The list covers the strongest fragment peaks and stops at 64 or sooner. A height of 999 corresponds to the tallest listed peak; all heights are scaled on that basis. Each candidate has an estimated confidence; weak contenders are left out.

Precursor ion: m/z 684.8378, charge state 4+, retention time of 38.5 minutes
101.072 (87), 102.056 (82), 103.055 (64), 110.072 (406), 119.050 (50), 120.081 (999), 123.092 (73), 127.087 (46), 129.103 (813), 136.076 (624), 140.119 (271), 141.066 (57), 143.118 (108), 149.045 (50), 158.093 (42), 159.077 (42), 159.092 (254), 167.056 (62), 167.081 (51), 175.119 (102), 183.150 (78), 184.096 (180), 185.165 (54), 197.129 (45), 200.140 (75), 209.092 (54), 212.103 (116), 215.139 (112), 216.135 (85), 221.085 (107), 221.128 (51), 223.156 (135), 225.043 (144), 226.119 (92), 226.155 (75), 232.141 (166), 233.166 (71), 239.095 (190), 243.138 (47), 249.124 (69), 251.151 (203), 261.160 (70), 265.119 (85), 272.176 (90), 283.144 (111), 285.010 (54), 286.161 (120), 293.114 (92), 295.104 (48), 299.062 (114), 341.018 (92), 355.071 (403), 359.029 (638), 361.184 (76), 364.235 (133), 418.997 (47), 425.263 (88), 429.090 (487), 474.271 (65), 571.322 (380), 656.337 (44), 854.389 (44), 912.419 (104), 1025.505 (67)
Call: GIWHNDNK(succ)TFLVWINEEDHLR
Certainty: 60%
Not ruled out: something else 40%
Precursor neutral mass: 2735.322 Da
Identified fragments:
mz,ion
102.056,Imm-E
110.072,Imm-H
120.081,Imm-F
143.118,a2
158.093,y1-NH3
159.092,Imm-W
175.119,y1
425.263,y3
912.419,y7
1025.505,y8

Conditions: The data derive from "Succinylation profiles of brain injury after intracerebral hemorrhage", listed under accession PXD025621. The sample was sourced from Mus musculus. Conditions of this sample: strain: C57BL/6; material: brain tissue; treatment: sham (saline injection); time: 3 days after surgery; extract: succinyllysine-enriched peptides. Proteins were digested with trypsin. Acquisition: HCD on Q Exactive HF.